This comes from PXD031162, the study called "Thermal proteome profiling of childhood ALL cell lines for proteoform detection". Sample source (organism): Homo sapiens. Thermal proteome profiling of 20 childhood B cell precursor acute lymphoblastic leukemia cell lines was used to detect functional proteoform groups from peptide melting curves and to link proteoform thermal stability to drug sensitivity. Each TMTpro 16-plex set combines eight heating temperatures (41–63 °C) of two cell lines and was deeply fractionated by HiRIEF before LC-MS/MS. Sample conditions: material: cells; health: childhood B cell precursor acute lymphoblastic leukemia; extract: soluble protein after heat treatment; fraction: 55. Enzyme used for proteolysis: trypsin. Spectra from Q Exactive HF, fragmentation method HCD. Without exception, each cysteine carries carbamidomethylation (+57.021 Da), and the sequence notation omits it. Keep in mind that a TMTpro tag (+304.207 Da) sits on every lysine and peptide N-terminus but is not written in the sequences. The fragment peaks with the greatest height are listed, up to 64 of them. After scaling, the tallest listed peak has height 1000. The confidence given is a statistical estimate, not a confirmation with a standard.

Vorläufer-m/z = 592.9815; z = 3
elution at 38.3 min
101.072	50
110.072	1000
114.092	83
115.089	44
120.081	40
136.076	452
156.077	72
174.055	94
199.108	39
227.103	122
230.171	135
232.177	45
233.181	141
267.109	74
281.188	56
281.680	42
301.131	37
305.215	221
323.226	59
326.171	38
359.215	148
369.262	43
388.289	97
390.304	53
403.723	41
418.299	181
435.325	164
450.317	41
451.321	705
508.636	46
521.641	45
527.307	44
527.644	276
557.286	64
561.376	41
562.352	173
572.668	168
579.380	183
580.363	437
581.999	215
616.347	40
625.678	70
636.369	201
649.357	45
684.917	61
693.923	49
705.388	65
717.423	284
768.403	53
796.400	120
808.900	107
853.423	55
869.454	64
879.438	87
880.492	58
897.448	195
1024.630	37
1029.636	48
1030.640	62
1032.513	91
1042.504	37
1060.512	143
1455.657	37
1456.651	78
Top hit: LW[+31.9898]CTYHEK
Probability: 0.90
Chemical formula: C68[13C]14H123N15[15N]4O22S
Monoisotopic mass: 1775.9162 Da
Bonds covered: 7 of 7
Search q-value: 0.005
Species: Homo sapiens
Annotation: 451.321 is y1 +K | 580.363 is y2 +E | 717.423 is y3 +H | 359.215 is y3++ | 880.492 is y4 +Y | 418.299 is b1 +L | 636.369 is b2 +W[+31.9898] | 796.400 is b3 +C | 897.448 is b4 +T | 1060.512 is b5 +Y | 562.352 is y2-H2O | 281.680 is y2-H2O++ | 879.438 is b4-H2O | 1042.504 is b5-H2O | 390.304 is a1 | 768.403 is a3 | 869.454 is a4 | 1032.513 is a5 | 267.109 is int HE | 301.131 is int YH | 110.072 is Imm-H | 136.076 is Imm-Y | 305.215 is intact tag